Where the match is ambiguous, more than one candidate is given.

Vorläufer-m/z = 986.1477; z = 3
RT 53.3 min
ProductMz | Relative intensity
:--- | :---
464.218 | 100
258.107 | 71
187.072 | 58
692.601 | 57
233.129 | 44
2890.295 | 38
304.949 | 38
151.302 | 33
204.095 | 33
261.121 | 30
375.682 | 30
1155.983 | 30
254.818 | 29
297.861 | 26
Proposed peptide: GEALPAGGTTATPRPATETSGGAIAEQPYGQ (tentative)
Observed mass: 2955.421 Da
Marked peaks:
m/z 187.072: b2
m/z 204.095: y2
m/z 258.107: b3
m/z 464.218: y4

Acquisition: The specimen is from Mycobacterium tuberculosis. The sample: material: cells; medium: Middlebrook 7H9 with OADC; extract: whole-cell lysate, in-gel trypsin digest. The proteins were cleaved with trypsin. Mass spectrometer used: Q Exactive.